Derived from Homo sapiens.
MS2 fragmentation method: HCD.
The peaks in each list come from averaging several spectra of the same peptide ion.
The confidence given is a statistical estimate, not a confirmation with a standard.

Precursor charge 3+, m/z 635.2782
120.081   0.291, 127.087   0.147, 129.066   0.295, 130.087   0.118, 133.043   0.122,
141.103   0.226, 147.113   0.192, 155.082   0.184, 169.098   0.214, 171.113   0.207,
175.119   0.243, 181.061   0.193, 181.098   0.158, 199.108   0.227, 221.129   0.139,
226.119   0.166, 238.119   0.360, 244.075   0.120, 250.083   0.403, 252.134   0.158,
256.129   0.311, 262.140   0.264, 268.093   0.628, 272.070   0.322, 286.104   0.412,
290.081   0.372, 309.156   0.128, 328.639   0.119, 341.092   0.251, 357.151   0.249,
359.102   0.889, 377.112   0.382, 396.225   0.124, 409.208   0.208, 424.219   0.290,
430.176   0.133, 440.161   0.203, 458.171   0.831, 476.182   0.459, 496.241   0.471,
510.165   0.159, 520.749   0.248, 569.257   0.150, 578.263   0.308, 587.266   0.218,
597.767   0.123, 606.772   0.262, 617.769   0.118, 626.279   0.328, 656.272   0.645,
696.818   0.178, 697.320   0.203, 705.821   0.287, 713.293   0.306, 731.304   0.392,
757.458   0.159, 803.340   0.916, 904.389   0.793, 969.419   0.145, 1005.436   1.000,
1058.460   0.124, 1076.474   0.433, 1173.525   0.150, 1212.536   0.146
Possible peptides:
- (+42.01)-SC(+57.02)SVPTGPATTFC(+57.02)SFDK	confident, 99%
Monoisotopic mass: 1902.8128 Da
Explained intensity: 72%
Bond coverage: 13 of 16
Protein match: Keratin-associated protein 3-1 (KRTAP3-1, Q9BYR8)
Residues: 8-24
Species: Homo sapiens
Stretches of unproven order: S1-C2, P5-G7
Fragment ions: immonium F (120.081), internal-GP-CO (127.087), y1-NH3 (130.087), immonium C(cam) (133.043), internal-PA-CO (141.103), y1 (147.113), internal-GP (155.082), internal-PA (169.098), internal-PT-CO (171.113), internal-PT-H2O (181.098), internal-PT (199.108), internal-GPA (226.119), internal-PTG-H2O (238.119), internal-PTG (256.129), y2 (262.140), b2-H2O (272.070), b2 (290.081), y5^2 (328.639), b3-H2O (359.102), b3 (377.112), y3 (409.208), internal-PTGPA (424.219), b4-H2O (458.171), b4 (476.182), y4 (496.241), internal-C(+57.02)SFD (510.165), y10-H2O^2 (578.263), y10^2 (587.266), y11-H2O^2 (606.772), y5 (656.272), y13-H2O^2 (705.821), b7-H2O (713.293), b7 (731.304), y6 (803.340), y7 (904.389), y8 (1005.436), y9-H2O (1058.460), y9 (1076.474), y10 (1173.525), y11-H2O (1212.536)